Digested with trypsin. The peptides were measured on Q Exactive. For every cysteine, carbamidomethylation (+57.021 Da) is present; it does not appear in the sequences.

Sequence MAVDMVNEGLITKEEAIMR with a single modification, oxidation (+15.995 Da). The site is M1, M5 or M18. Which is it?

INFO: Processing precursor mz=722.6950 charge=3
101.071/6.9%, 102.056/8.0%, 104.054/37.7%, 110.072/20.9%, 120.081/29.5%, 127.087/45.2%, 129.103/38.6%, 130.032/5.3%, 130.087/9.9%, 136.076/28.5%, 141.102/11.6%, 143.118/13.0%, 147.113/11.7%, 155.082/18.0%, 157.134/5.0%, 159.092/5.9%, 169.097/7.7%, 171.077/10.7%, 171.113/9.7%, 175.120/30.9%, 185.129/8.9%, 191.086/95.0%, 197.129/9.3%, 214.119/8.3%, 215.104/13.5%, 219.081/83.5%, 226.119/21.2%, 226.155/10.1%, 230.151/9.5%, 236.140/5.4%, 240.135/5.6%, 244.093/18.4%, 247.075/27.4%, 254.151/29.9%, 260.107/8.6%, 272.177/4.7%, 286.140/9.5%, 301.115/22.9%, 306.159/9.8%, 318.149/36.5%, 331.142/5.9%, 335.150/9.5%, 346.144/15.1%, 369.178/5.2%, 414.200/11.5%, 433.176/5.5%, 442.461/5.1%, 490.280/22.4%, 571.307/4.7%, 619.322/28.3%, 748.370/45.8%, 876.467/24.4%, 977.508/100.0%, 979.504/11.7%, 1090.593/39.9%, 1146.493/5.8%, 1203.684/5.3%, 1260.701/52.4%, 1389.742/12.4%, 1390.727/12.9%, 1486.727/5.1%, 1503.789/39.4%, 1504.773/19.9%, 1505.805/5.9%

What is seen for b2 at 219.081, b3 at 318.149 and b4 at 433.176 fits M1 and does not fit M5. M1 fits b2 at 219.081, y8 at 977.508 and y11 at 1260.701; the alternative, M18, fails to. The modification is assigned to M1: M[Oxidation]AVDMVNEGLITKEEAIMR.

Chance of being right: 0.99
Ion assignments: 977.51 (y8); 191.09 (a2); 219.08 (b2); 1260.70 (y11); 748.37 (y6); 1090.59 (y9); 1503.79 (y13); 104.05 (M immonium); 318.15 (b3); 175.12 (y1); 254.15 (b3-CH4SO); 619.32 (y5); 247.08 (int(DM)); 876.47 (y7); 301.12 (int(NEG)); 490.28 (y4); 244.09 (int(NE)); 155.08 (b2-CH4SO); 346.14 (int(VDM)); 215.10 (int(VD)); 143.12 (int(AV-CO)); 1389.74 (y12); 414.20 (int(NEGL)); 306.16 (y2); 171.11 (int(AV)); 230.15 (int(TK)); 286.14 (int(AVD)); 185.13 (int(AI)); 214.12 (int(VN)); 102.06 (E immonium); 433.18 (b4); 1203.68 (y10); 369.18 (b4-CH4SO); 157.13 (int(AI-CO))